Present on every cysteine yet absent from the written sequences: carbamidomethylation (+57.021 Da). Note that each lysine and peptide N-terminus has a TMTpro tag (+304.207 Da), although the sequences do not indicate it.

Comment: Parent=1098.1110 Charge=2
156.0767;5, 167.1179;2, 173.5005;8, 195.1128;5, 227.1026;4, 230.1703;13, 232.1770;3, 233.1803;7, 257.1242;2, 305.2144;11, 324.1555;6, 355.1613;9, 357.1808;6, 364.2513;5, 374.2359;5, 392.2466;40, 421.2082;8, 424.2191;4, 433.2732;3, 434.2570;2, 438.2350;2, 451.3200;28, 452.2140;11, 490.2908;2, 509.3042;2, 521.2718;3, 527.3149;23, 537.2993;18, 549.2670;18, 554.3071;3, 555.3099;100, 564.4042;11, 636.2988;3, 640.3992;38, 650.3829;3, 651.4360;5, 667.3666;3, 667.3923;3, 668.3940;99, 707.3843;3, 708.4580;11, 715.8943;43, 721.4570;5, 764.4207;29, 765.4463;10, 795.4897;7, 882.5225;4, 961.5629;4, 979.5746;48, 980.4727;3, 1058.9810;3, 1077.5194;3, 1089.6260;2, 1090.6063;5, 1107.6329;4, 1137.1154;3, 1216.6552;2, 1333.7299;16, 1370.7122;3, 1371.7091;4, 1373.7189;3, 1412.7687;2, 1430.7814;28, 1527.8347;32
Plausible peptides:
#1 SYLPPPEQPSSGSLK [99%]
Modified residues: only the fixed ones | Chemical formula: C87[13C]14H161N19[15N]4O30 | Error: -2.6 ppm | Intensity explained: 88% | Species: Rattus norvegicus
Fragment matches: 451.3200 y1, 564.4042 y2, 651.4360 y3, 708.4580 y4, 795.4897 y5, 882.5225 y6, 979.5746 y7, 490.2908 y7²⁺, 1107.6329 y8, 1333.7299 y10, 667.3666 y10²⁺, 1430.7814 y11, 715.8943 y11²⁺, 1527.8347 y12, 764.4207 y12²⁺, 392.2466 b1, 555.3099 b2, 668.3940 b3, 765.4463 b4, 1216.6552 b8, 961.5629 y7-H2O, 1089.6260 y8-H2O, 1090.6063 y8-NH3, 1412.7687 y11-H2O, 707.3843 y11-NH3²⁺, 537.2993 b2-H2O, 650.3829 b3-H2O, 364.2513 a1, 527.3149 a2, 640.3992 a3, 167.1179 int(PP-CO), 195.1128 int(PP), 227.1026 int(PE), 324.1555 int(PPE), 355.1613 int(PEQ), 421.2082 int(PPPE), 452.2140 int(PPEQ), 549.2670 int(PPPEQ), 636.2988 int(PPEQPS), 305.2144 intact tag

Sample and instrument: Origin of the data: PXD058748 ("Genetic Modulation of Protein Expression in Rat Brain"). Species sampled: Rattus norvegicus. Experimental condition: material: whole brain. Proteolytic enzyme: trypsin. Run on Orbitrap Fusion, fragmented with HCD.